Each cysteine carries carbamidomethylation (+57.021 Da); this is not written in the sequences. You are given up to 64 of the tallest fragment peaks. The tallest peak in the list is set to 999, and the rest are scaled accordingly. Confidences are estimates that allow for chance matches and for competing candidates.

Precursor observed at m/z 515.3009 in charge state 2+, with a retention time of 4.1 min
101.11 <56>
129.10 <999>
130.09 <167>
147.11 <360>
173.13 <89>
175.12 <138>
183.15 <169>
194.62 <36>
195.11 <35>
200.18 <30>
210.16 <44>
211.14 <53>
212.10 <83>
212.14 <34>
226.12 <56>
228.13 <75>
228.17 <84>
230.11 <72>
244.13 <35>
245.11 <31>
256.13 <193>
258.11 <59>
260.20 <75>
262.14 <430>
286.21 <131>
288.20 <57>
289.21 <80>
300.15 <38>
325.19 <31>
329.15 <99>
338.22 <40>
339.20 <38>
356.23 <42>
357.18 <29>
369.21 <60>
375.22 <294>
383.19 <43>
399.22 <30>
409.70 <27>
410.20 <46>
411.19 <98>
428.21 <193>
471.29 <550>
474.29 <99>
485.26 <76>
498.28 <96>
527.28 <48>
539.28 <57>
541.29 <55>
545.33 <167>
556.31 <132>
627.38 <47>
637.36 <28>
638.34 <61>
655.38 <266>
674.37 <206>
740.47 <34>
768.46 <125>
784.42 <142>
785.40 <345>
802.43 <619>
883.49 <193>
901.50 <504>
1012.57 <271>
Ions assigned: 147.11 = y1 +K; 262.14 = y2 +D; 375.22 = y3 +L; 474.29 = y4 +V; 545.33 = y5 +A; 674.37 = y6 +E; 802.43 = y7 +Q; 901.50 = y8 +V; 228.17 = b2 +KV; 356.23 = b3 +Q; 556.31 = b5 +EA; 655.38 = b6 +V; 768.46 = b7 +L; 883.49 = b8 +D; 129.10 = y1-H2O; 130.09 = y1-NH3; 244.13 = y2-H2O; 245.11 = y2-NH3; 784.42 = y7-H2O; 785.40 = y7-NH3; 210.16 = b2-H2O; 211.14 = b2-NH3; 338.22 = b3-H2O; 339.20 = b3-NH3; 539.28 = b5-NH3; 637.36 = b6-H2O; 638.34 = b6-NH3; 101.11 = a1; 200.18 = a2; 627.38 = a6; 740.47 = a7; 228.13 = internal VQ; 230.11 = internal QE-CO; 258.11 = internal QE; 300.15 = internal EAV; 329.15 = internal QEA; 357.18 = internal VQE; 428.21 = internal VQEA
Interpretation: KVQEAVLDK
Confidence in the match: 0.99
Modifications: none | Elemental formula: C45H80N12O15 | Monoisotopic mass: 1028.5866 Da | Explained intensity: 71% | Cleavages seen: 8 of 8 | Residues the ladder does not order: none

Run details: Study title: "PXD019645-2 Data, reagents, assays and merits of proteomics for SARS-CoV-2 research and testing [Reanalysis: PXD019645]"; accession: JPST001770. Proteins were cut into peptides with trypsin. The data come from Orbitrap Fusion Lumos.